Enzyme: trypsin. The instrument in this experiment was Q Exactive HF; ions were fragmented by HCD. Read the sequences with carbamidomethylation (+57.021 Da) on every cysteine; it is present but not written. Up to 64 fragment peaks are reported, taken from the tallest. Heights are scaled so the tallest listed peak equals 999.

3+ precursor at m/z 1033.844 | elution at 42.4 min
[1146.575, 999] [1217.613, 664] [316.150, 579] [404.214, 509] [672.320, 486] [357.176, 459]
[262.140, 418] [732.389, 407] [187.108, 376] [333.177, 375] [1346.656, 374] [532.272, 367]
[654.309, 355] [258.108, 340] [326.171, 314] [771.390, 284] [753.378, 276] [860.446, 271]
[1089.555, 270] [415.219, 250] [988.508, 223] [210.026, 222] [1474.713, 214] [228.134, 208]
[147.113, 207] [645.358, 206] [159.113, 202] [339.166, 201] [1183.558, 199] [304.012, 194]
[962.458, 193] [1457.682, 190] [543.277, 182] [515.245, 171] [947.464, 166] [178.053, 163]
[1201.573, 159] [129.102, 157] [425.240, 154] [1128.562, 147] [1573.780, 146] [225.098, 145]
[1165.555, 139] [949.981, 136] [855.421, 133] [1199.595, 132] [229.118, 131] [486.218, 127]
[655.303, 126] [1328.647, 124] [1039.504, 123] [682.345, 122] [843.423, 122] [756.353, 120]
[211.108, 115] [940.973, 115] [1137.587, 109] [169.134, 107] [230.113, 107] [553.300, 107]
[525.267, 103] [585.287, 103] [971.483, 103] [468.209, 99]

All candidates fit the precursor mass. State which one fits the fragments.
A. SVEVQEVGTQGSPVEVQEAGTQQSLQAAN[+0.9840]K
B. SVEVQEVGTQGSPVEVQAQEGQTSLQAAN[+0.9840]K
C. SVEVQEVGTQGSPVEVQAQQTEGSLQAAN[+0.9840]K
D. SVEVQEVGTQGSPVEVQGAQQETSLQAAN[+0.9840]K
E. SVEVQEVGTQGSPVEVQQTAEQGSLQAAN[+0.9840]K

(A)

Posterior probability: 99%
Explained peaks:
147.113  y1
262.140  y2
333.177  y3
404.214  y4
532.272  y5
645.358  y6
732.389  y7
860.446  y8
988.508  y9
1089.555  y10
1146.575  y11
1217.613  y12
1346.656  y13
1474.713  y14
1573.780  y15
949.981  y18++
187.108  b2
316.150  b3
415.219  b4
543.277  b5
672.320  b6
771.390  b7
1201.573  b12
129.102  y1-H2O
515.245  y5-NH3
843.423  y8-NH3
971.483  y9-NH3
1128.562  y11-H2O
1199.595  y12-H2O
1328.647  y13-H2O
1457.682  y14-NH3
940.973  y18-H2O++
525.267  b5-H2O
654.309  b6-H2O
753.378  b7-H2O
1039.504  b10-H2O
1183.558  b12-H2O
159.113  a2
211.108  internal VE-H2O
228.134  internal VQ
229.118  internal VE
230.113  internal TQ
258.108  internal QE
326.171  internal PVE
339.166  internal EVQ-H2O
357.176  internal EVQ
425.240  internal PVEV
486.218  internal EVQE
553.300  internal PVEVQ
682.345  internal PVEVQE